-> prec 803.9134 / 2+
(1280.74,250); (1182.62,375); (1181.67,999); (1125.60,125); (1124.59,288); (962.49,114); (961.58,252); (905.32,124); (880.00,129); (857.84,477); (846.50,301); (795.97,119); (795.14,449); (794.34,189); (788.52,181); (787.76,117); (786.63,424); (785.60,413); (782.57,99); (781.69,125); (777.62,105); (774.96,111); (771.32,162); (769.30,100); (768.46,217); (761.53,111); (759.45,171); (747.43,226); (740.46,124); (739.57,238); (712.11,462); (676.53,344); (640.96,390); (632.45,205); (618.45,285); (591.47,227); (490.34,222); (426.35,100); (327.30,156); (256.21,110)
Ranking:
1) ALAAVGYDVEKNNSR [0.99]
Formula: C68H111N21O24
Calculated mass: 1605.8111 Da
Error: +0.7 ppm
Explained intensity: 64%
Backbone bonds with an ion: 11 of 14
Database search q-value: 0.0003
From protein: H1.3 linker histone, cluster member (H1-2, F6S2F8)
Organism: Equus caballus
Peak assignments: 256.21 = b3+, 327.30 = b4+, 426.35 = b5+, 490.34 = y4+, 591.47 = y10++, 618.45 = y5+, 640.96 = y11++, 676.53 = y12++, 712.11 = y13++, 747.43 = y6+, 759.45 = y14-H2O++, 761.53 = b8+, 768.46 = y14++, 795.14 = prec-H2O++, 846.50 = y7+, 961.58 = y8+, 962.49 = y8+ isotope, 1124.59 = y9+, 1125.60 = y9+ isotope, 1181.67 = y10+, 1182.62 = y10+ isotope, 1280.74 = y11+

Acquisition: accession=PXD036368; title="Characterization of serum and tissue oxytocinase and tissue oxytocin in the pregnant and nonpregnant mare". The sample analysed here came from Equus caballus. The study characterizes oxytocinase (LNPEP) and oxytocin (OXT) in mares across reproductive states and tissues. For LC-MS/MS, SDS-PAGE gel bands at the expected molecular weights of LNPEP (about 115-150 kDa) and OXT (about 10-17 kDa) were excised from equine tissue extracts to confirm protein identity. For digestion, trypsin was used. Analysis was carried out on Orbitrap Fusion. The fragment scans are low resolution (about ±0.5 m/z).